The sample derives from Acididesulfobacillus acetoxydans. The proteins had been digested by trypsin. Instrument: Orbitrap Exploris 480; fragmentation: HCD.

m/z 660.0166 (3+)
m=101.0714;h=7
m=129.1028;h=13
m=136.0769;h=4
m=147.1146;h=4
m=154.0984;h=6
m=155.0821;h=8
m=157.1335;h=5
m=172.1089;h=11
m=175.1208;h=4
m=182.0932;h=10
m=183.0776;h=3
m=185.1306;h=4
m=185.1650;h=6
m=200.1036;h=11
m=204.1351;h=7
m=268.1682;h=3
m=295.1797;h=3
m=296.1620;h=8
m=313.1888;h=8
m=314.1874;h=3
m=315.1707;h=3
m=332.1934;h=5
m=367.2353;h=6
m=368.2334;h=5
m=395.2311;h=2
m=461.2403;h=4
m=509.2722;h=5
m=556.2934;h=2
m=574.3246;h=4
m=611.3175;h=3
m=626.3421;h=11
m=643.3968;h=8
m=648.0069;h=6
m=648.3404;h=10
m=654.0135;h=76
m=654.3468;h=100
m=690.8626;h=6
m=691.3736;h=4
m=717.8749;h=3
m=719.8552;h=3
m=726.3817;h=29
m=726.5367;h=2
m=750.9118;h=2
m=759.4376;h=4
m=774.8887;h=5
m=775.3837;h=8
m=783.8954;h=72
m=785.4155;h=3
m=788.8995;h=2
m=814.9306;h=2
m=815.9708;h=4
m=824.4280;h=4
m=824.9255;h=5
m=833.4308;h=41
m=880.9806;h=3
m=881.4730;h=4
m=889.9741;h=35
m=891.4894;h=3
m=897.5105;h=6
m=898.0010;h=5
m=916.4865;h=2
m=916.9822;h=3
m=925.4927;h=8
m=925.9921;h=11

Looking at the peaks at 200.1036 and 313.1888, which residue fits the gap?
The spacing of 113.0852 matches leucine or isoleucine (L/I), whose residue mass is 113.0841.

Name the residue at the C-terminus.
Lysine, symbol K.

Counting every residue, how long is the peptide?
Peptide length = 17 residues.

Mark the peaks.
precursor-NH3(3+) (654.3468), precursor-H2O(3+) (654.0135), y13(2+) (783.8954), y14(2+) (833.4308), y15(2+) (889.9741), y12(2+) (726.3817), y1-H2O (129.1028), y16(2+) iso1 (925.9921), b2 (200.1036), a2 (172.1089), y10(2+) (626.3421), b2-H2O (182.0932), y13-NH3(2+) (775.3837), y16(2+) (925.4927), b3 (313.1888), b3-NH3 (296.1620), y2 (204.1351), a1 (101.0714), y11(2+) (690.8626), y13-H2O(2+) (774.8887), b5-H2O (509.2722), y14-H2O(2+) iso1 (824.9255), internal AL-CO (157.1335), y3 (332.1934), internal AL (185.1306), y5 (574.3246), immonium Y (136.0769), y4 (461.2403), y1 (147.1146), y14-H2O(2+) (824.4280), b3-H2O (295.1797), y12-NH3(2+) (717.8749), y16-NH3(2+) (916.9822), y3-NH3 (315.1707), b2-NH3 (183.0776), y16-H2O(2+) (916.4865), b4-NH3 (395.2311)

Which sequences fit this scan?
  QALVDAETYREKLEQGK [99%]

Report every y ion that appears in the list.
y1, y2, y3, y4, y5, y10, y11, y12, y13, y14, y15 and y16.